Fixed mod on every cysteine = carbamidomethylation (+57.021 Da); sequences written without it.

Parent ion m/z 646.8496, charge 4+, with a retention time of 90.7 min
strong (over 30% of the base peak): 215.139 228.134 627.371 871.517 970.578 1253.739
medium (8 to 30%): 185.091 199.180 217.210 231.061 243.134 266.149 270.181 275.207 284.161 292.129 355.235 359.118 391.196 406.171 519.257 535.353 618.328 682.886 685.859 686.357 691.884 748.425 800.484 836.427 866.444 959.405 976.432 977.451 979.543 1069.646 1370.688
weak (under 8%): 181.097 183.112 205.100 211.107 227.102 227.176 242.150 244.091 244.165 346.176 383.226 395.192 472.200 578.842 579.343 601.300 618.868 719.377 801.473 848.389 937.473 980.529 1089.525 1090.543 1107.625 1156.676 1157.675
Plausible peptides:
1) LNYQVDDQLLEPSVVAHQFLKK: firm
Mods: none
Molecular formula: C118H186N30O35
Protein match: Osmoprotectant ABC transporter substrate-binding protein (IGS65_007395, A0AAX1K1X3)
Location: 281-302
Species: Streptococcus mutans
Observed mass: 2583.369 Da
Order not shown by the fragments: L1-N2, H17-Q18, F19-L20
Peak labels: 627.371 (y11(2+)), 871.517 (y7), 228.134 (b2), 970.578 (y8), 215.139 (int. LE-CO), 1253.739 (y11), 682.886 (y12-H2O(2+)), 243.134 (int. LE), 800.484 (y6), 519.257 (b4), 292.129 (int. YQ), 976.432 (b8), 959.405 (b8-NH3), 284.161 (int. PSV), 275.207 (y2), 618.328 (b5), 535.353 (y4), 185.091 (int. PS), 270.181 (int. VVA), 391.196 (b3), 199.180 (int. LL-CO), 231.061 (int. DD), 359.118 (int. DDQ), 266.149 (int. PSV-H2O), 748.425 (y13(2+)), 355.235 (int. QLL), 406.171 (int. NYQ), 691.884 (y12(2+)), 1069.646 (y9), 227.176 (int. LL), 1090.543 (b19-NH3(2+)), 1157.675 (y10 iso1), 1156.676 (y10), 1089.525 (b9), 579.343 (y10(2+) iso1), 244.091 (int. DQ), 383.226 (int. PSVV), 848.389 (b7), 242.150 (int. QL), 578.842 (y10(2+)), 211.107 (b2-NH3), 472.200 (int. DDQL), 601.300 (b5-NH3), 227.102 (int. EP), 618.868 (y11-NH3(2+))

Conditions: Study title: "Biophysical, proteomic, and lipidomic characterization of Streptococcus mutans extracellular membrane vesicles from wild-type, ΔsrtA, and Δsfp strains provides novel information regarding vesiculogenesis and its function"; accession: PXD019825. The biological source of the sample is Streptococcus mutans serotype C. Conditions of this sample: material: cytoplasmic membrane; medium: Terleckyj defined medium; genotype: sfp deletion. enzyme=trypsin. The mass spectrometer was Q Exactive HF.